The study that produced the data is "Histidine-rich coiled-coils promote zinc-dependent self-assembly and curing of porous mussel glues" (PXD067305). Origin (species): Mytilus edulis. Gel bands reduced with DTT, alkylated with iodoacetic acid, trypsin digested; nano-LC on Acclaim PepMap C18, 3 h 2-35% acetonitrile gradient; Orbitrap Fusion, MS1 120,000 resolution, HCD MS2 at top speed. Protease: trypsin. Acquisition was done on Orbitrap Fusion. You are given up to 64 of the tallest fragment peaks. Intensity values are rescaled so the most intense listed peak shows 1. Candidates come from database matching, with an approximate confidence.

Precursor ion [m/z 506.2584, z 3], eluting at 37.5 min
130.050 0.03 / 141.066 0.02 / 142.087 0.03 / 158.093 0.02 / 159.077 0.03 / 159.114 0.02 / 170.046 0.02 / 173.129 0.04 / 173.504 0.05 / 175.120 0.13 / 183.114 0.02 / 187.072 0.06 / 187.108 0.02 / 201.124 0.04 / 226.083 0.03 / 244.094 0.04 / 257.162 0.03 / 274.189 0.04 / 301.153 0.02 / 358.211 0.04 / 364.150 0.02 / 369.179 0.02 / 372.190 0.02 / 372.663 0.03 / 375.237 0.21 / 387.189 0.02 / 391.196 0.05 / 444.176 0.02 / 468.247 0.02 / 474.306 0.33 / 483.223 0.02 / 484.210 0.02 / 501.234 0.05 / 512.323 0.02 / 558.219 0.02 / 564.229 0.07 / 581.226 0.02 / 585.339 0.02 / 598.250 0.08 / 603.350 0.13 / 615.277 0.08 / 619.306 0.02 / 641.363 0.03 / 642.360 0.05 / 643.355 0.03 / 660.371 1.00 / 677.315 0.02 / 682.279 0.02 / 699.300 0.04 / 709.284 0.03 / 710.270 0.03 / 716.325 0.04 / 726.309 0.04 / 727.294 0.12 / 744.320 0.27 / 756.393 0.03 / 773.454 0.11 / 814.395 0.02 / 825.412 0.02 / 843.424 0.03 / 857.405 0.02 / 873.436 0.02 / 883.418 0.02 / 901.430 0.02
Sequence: K(+58.01)NAENELGEVTVR [75%]
Measured neutral mass: 1515.753 Da
Identified fragments:
130.050 0.03 (n/a) / 141.066 0.02 (n/a) / 142.087 0.03 (n/a) / 158.093 0.02 (y1-NH3) / 159.077 0.03 (int. GE-CO) / 159.114 0.02 (a1) / 170.046 0.02 (n/a) / 173.129 0.04 (int. VT-CO) / 173.504 0.05 (n/a) / 175.120 0.13 (y1) / 183.114 0.02 (int. VT-H2O) / 187.072 0.06 (int. GE) / 187.108 0.02 (n/a) / 201.124 0.04 (int. VT) / 226.083 0.03 (int. EN-H2O) / 244.094 0.04 (int. EN) / 257.162 0.03 (y2-NH3) / 274.189 0.04 (y2) / 301.153 0.02 (b2) / 358.211 0.04 (y3-NH3) / 364.150 0.02 (b6-NH3++) / 369.179 0.02 (n/a) / 372.190 0.02 (b3) / 372.663 0.03 (b6++) / 375.237 0.21 (y3) / 387.189 0.02 (int. GEVT) / 391.196 0.05 (n/a) / 444.176 0.02 (int. AENE) / 468.247 0.02 (n/a) / 474.306 0.33 (y4) / 483.223 0.02 (b4-H2O) / 484.210 0.02 (b4-NH3) / 501.234 0.05 (b4) / 512.323 0.02 (n/a) / 558.219 0.02 (n/a) / 564.229 0.07 (n/a) / 581.226 0.02 (n/a) / 585.339 0.02 (y5-H2O) / 598.250 0.08 (b5-NH3) / 603.350 0.13 (y5) / 615.277 0.08 (b5) / 619.306 0.02 (n/a) / 641.363 0.03 (n/a) / 642.360 0.05 (y6-H2O) / 643.355 0.03 (n/a) / 660.371 1.00 (y6) / 677.315 0.02 (n/a) / 682.279 0.02 (n/a) / 699.300 0.04 (n/a) / 709.284 0.03 (n/a) / 710.270 0.03 (n/a) / 716.325 0.04 (a6) / 726.309 0.04 (b6-H2O) / 727.294 0.12 (b6-NH3) / 744.320 0.27 (b6) / 756.393 0.03 (n/a) / 773.454 0.11 (y7) / 814.395 0.02 (n/a) / 825.412 0.02 (n/a) / 843.424 0.03 (n/a) / 857.405 0.02 (b7) / 873.436 0.02 (n/a) / 883.418 0.02 (n/a) / 901.430 0.02 (n/a)